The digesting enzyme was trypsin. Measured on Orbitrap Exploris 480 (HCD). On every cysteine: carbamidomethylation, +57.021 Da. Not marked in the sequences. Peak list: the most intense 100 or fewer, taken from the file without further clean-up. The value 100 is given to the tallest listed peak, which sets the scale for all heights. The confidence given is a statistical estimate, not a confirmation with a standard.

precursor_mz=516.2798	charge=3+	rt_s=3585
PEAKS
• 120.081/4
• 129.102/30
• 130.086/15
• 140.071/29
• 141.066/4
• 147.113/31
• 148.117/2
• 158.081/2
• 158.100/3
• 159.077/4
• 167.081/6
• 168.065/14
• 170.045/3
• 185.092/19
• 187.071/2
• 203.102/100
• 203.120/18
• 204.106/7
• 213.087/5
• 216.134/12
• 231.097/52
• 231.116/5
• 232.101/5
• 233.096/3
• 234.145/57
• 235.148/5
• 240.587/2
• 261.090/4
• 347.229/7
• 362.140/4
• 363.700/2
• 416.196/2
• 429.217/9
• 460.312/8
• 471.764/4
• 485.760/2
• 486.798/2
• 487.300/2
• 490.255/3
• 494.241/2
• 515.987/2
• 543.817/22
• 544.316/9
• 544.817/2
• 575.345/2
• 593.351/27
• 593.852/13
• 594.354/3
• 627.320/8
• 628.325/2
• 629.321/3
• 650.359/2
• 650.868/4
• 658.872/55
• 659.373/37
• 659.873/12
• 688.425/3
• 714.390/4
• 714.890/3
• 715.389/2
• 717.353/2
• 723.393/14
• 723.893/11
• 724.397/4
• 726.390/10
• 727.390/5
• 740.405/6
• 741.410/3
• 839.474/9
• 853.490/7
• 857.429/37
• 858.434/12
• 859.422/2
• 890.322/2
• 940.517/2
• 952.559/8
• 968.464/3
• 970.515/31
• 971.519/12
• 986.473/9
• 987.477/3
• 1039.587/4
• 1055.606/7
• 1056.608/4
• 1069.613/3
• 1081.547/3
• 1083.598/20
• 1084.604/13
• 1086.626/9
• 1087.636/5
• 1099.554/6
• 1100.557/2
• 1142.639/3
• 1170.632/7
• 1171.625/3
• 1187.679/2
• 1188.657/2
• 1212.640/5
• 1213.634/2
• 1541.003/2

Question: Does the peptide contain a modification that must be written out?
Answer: Modifications to report: none.

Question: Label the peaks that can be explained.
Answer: y1-H2O+ 129.102 | y1-NH3+ 130.086 | y1+ 147.113 | y1+ iso1 148.117 | a2+ 203.102 | int MV-CO 203.120 | a2+ iso1 204.106 | b2-H2O+ 213.087 | y2-H2O+ 216.134 | b2+ 231.097 | int MV 231.116 | b2+ iso1 232.101 | int EM-CO 233.096 | y2+ 234.145 | y2+ iso1 235.148 | int EM 261.090 | y3+ 347.229 | b3+ 362.140 | y4+ 460.312 | y8++ 486.798 | y8++ iso1 487.300 | y9++ 543.817 | y9++ iso1 544.316 | y9++ iso2 544.817 | y5+ 575.345 | y10++ 593.351 | y10++ iso1 593.852 | y10++ iso2 594.354 | y11-NH3++ 650.359 | y11++ 658.872 | y11++ iso1 659.373 | y11++ iso2 659.873 | y6+ 688.425 | y12-H2O++ 714.390 | y12-H2O++ iso1 714.890 | y12-H2O++ iso2 715.389 | y12++ 723.393 | y12++ iso1 723.893 | y12++ iso2 724.397 | y9+ 1086.626 | y9+ iso1 1087.636

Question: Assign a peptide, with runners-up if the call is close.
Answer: {"TEMVNQRIDIISK": "firm"}

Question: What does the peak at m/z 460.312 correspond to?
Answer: The annotation at m/z 460.312 is y4+, which stands for the last 4 residues (IISK), charge 1+.

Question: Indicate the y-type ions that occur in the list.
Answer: y1, y2, y3, y4, y5, y6, y8, y9, y10, y11 and y12.

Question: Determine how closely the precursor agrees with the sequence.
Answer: Theory gives m/z 516.2801; the error is then -0.6 ppm.

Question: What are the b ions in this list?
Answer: b2 and b3.